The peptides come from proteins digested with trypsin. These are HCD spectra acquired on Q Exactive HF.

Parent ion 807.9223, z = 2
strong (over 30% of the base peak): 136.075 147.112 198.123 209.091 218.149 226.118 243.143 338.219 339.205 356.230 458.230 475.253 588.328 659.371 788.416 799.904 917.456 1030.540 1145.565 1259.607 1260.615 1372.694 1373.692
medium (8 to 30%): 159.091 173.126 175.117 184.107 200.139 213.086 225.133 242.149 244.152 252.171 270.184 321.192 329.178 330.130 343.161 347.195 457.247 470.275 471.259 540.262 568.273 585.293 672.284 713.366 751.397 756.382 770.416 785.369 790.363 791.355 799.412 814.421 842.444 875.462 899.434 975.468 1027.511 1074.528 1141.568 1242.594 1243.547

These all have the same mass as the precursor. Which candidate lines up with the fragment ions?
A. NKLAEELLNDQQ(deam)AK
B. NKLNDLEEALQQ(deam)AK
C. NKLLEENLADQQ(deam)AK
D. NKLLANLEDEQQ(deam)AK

Choose B, NKLNDLEEALQQ(deam)AK.

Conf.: high, 95%
Peak identities:
147.112	y1
218.149	y2
347.195	y3
475.253	y4
588.328	y5
659.371	y6
788.416	y7
917.456	y8
1030.540	y9
1145.565	y10
1259.607	y11
1372.694	y12
243.143	b2
356.230	b3
470.275	b4
585.293	b5
1027.511	b9
200.139	y2-18
458.230	y4-17
770.416	y7-18
899.434	y8-18
1242.594	y11-17
225.133	b2-18
226.118	b2-17
338.219	b3-18
339.205	b3-17
568.273	b5-17
799.412	precursor-17(2+)
242.149	internal LQ
330.130	internal EEA
343.161	internal LND
471.259	internal KLND
1260.615	y11 iso1
1373.692	y12 iso1